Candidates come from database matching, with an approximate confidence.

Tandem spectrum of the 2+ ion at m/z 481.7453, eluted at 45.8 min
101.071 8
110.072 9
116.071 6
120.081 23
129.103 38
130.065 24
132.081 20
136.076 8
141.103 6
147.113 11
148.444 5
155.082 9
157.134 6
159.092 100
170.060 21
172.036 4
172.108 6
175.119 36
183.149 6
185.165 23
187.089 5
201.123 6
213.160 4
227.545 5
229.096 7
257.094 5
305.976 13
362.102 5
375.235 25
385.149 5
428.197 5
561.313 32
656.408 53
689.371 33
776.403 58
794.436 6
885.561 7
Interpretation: WSQWSLR
ID confidence: near certain, 99%
Competing matches: none close
Modified residues: none
Molecular formula: C45H63N13O11
Calculated monoisotopic mass: 961.4770 Da
Precursor mass error: -1.0 ppm
Bonds covered: 5 of 6
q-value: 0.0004
From protein: Protoporphyrinogen oxidase (PPOX, P50336)
Taxon: Homo sapiens
Precursor neutral mass: 961.476 Da
What each peak is:
- 159.092: immonium W
- 776.403: y6+
- 175.119: y1+
- 689.371: y5+
- 561.313: y4+
- 375.235: y3+
- 101.071: immonium Q
- 201.123: SL internal
- 385.149: b3-NH3+

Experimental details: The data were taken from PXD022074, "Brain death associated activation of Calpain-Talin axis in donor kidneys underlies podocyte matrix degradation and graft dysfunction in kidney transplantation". The specimen is from Homo sapiens. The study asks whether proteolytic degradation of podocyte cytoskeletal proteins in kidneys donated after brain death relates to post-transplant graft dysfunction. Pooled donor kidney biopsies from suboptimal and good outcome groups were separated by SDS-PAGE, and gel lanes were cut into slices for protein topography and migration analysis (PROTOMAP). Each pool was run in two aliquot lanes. Experimental condition: run type: fraction series; material: kidney cortex biopsy, pooled; fraction: gel slice 14. Protease: trypsin. The mass spectrometer used for acquisition was Q Exactive HF.